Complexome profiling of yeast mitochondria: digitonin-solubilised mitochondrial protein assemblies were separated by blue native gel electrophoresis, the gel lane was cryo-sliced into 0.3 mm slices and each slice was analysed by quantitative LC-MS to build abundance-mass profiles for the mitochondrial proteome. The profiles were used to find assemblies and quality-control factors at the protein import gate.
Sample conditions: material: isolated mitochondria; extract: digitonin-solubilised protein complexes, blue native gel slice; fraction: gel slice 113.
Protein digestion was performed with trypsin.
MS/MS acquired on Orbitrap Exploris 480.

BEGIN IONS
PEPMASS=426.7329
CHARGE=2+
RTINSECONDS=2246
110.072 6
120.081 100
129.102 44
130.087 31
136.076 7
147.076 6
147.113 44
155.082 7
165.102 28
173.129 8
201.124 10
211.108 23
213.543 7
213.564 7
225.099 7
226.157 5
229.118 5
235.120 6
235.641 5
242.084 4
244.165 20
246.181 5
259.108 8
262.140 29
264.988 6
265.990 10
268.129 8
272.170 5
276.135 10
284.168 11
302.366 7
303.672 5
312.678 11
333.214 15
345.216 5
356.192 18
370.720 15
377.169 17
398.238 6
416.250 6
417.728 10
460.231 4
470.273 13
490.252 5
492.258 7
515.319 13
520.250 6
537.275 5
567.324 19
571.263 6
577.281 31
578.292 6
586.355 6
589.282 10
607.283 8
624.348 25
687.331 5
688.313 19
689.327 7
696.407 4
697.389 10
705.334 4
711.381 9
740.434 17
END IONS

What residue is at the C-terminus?
K, lysine.

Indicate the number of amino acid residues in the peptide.
8 amino acid residues.

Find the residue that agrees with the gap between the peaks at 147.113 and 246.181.
A difference of 99.068 is observed; it matches valine (V), residue mass 99.068.

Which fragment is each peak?
129.102 (y1-H2O); 147.113 (y1); 130.087 (y1-NH3); 624.348 (y6); 211.108 (b2-H2O); 567.324 (y5); 356.192 (y7²⁺); 333.214 (y3); 470.273 (y4); 284.168 (y5²⁺); 312.678 (y6²⁺); 417.728 (parent-H2O²⁺); 201.124 (a2); 589.282 (b6-H2O); 711.381 (y7); 607.283 (b6); 268.129 (b3-H2O); 492.258 (a5); 110.072 (imm H); 520.250 (b5); 246.181 (y2); 229.118 (b2); 235.641 (y4²⁺); 303.672 (y6-H2O²⁺)

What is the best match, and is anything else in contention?
[Formyl]-LSGPHSVK
Match probability: 90%
Next best: none found